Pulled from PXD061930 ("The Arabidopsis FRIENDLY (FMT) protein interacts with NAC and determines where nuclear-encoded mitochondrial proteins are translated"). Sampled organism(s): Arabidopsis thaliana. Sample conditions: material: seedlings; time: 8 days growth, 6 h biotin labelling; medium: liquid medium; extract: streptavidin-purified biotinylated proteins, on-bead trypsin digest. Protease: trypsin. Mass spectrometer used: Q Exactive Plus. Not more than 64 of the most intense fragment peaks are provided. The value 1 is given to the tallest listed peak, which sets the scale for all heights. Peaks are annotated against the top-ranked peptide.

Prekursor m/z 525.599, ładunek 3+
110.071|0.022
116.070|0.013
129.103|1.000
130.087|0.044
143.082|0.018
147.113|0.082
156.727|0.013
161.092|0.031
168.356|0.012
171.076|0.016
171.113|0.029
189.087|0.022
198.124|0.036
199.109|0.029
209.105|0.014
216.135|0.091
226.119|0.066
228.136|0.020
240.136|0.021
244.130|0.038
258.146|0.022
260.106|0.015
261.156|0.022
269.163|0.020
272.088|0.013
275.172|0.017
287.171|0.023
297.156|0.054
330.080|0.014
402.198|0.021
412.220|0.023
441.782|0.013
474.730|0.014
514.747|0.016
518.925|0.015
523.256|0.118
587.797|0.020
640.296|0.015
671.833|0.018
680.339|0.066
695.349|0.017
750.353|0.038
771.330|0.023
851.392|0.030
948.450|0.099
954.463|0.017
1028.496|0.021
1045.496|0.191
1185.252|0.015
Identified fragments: y1 147.113 | y2 275.172 | y6 750.353 | y7 851.392 | y8 948.450 | y8(2+) 474.730 | y9 1045.496 | y9(2+) 523.256 | y12(2+) 680.339 | b2 216.135 | b3 287.171 | b4 402.198 | y1-H2O 129.103 | y1-NH3 130.087 | y2-NH3 258.146 | y9-NH3(2+) 514.747 | b2-H2O 198.124 | b2-NH3 199.109 | b3-H2O 269.163 | int. ADKP 412.220 | int. PPTSEQ 640.296
ID: SKADKPPTSEQMQK
Posterior probability: 99%
Modifications: none
Elemental formula: C65H111N19O24S
Monoisotopic mass: 1573.7770 Da
Matched intensity: 77%
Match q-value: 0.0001
Neutral mass: 1573.775 Da
Order not shown by the fragments: S1-K2, S9-M12